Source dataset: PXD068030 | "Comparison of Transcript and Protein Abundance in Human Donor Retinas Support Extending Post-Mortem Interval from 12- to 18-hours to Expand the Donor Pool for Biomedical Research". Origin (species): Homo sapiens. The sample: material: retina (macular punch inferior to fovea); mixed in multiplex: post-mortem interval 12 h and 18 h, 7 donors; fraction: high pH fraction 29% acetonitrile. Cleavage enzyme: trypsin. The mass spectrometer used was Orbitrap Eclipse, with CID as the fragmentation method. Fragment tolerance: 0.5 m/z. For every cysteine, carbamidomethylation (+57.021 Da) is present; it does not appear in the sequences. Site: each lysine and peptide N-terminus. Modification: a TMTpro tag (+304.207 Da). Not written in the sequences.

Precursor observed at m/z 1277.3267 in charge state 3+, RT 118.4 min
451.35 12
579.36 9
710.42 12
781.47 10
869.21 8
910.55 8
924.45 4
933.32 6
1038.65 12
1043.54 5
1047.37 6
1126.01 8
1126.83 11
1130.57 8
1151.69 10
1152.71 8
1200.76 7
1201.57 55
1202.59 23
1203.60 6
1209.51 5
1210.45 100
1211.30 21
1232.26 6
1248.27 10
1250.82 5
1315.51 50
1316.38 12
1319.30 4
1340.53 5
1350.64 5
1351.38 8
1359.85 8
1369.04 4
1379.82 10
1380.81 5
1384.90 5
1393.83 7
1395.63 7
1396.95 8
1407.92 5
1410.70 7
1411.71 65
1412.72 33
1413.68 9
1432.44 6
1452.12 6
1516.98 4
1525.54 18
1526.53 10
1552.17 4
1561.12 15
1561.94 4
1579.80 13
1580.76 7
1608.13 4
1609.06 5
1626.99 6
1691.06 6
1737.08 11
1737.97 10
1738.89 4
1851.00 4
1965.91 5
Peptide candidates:
1. M[+15.9949]YPTDDSAPLPAGTLDQPLFEVIQEAMQK [0.99]
Precursor error: +3.4 ppm
Cleavages seen: 17 of 28
Organism: Homo sapiens
Order taken from the database: M1-D6, P9-L10, P11-A12, G13-L15, P18-F20
Peak identities: {"y19(2+)": 1210.45, "b10": 1411.71, "b8": 1201.57, "y21(2+)": 1315.51, "b10+i": 1412.72, "b8+i": 1202.59, "b25(2+)": 1525.54, "b26(2+)": 1561.12, "b12": 1579.80, "y6 or b17-H2O(2+)": 1038.65, "y3": 710.42, "y1": 451.35, "y12": 1737.08, "y12+i": 1737.97, "y4": 781.47, "y7": 1151.69, "y9": 1379.82, "y2": 579.36, "y17(2+)": 1126.01, "y12(2+) or b14(2+)": 869.21, "y5": 910.55, "b7": 1130.57, "b23(2+)": 1396.95, "b12+i": 1580.76, "y8": 1250.82, "b16": 1965.91, "b6": 1043.54, "y9+i": 1380.81, "y22(2+)": 1350.64, "b15": 1851.00}